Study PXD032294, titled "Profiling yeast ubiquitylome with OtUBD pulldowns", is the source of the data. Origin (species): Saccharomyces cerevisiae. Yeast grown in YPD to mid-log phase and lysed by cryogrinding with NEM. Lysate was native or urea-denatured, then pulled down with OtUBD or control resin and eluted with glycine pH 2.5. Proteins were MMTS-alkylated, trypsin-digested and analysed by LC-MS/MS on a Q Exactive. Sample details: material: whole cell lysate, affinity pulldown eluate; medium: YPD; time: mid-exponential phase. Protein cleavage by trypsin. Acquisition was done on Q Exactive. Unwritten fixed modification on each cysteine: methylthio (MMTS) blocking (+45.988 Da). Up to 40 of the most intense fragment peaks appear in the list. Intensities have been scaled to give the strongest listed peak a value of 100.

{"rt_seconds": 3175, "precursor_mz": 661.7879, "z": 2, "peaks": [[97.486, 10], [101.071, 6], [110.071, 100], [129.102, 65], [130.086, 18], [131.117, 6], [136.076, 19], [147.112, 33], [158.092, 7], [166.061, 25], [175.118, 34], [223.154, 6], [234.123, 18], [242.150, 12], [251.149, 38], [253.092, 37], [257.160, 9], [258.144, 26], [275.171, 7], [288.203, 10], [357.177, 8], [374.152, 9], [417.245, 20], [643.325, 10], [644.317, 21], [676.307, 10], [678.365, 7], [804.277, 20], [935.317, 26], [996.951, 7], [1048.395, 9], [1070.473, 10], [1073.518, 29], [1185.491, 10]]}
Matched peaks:
m/z 147.112: y1
m/z 275.171: y2
m/z 1070.473: y9
m/z 1185.491: y10
m/z 253.092: b2
m/z 804.277: b7
m/z 935.317: b8
m/z 1048.395: b9
m/z 129.102: y1-H2O
m/z 130.086: y1-NH3
m/z 257.160: y2-H2O
m/z 258.144: y2-NH3
m/z 242.150: internal IQ
m/z 101.071: imm. Q
m/z 110.071: imm. H
m/z 136.076: imm. Y
Call: HDSEYGDMIQK
Match probability: 0.99
Mods: none; Molecular formula: C55H83N15O21S; Precursor mass error: +0.3 ppm; Bond coverage: 6 of 10; Species: Saccharomyces cerevisiae; Measured neutral mass: 1321.561 Da; Residues the ladder does not order: S3-D7